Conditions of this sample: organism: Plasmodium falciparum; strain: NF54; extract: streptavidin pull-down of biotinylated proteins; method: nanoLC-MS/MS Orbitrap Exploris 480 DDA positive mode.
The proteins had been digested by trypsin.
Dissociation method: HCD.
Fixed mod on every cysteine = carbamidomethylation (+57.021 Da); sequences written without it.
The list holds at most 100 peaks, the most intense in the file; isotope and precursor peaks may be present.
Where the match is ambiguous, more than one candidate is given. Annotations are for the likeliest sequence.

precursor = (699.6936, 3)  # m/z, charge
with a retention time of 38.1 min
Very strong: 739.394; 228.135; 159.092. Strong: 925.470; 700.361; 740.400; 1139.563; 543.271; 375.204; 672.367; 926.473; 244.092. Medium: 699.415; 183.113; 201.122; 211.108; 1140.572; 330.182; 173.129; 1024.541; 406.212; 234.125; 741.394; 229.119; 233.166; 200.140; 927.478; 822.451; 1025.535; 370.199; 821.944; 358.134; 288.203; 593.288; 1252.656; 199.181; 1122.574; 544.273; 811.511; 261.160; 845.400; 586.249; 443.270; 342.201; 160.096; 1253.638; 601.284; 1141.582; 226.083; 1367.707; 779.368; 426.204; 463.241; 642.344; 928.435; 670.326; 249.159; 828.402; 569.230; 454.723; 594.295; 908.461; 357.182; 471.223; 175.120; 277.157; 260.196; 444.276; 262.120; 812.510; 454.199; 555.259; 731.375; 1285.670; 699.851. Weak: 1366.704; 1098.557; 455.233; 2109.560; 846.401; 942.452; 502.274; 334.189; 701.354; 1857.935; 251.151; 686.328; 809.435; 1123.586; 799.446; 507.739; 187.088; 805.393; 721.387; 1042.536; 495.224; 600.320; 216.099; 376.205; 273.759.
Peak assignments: {"406.212": "y3 +CVK", "543.271": "y4 +H", "642.344": "y5 +V", "739.394": "y6 +P", "370.199": "y6 2+", "925.470": "y7 +W", "463.241": "y7 2+", "1024.541": "y8 +V", "1139.563": "y9 +D", "1252.656": "y10 +I", "1366.704": "y11 +N", "805.393": "y13 2+ +NE", "228.135": "b2 +IN", "375.204": "b3 +F", "731.375": "b6 +LNE", "454.723": "y7-NH3 2+", "211.108": "b2-NH3", "200.140": "a2", "201.122": "int. ID-CO", "216.099": "int. NE-CO", "226.083": "int. NE-H2O", "229.119": "int. ID", "233.166": "int. FL-CO", "234.125": "int. NF-CO", "244.092": "int. NE", "261.160": "int. FL", "262.120": "int. NF", "334.189": "int. PVH", "358.134": "int. NEN", "471.223": "int. LNEN", "593.288": "int. PVHCV", "159.092": "imm(W)", "160.096": "imm(W) M+1", "376.205": "b3 M+1", "544.273": "y4 M+1", "594.295": "int. PVHCV M+1", "740.400": "y6 M+1", "926.473": "y7 M+1", "927.478": "y7 M+2", "1025.535": "y8 M+1", "1140.572": "y9 M+1", "1141.582": "y9 M+2", "1367.707": "y11 M+1"}
Call: INFLNENIDVWPVHCVK - very strong
PTMs: only the fixed ones
Chemical formula: C96H145N25O26S
Calculated monoisotopic mass: 2096.0513 Da
Precursor mass error: +3.6 ppm
Matched intensity: 63%
Bond coverage: 12 of 16
Order not shown by the fragments: I1-N2, N5-E6, C15-K17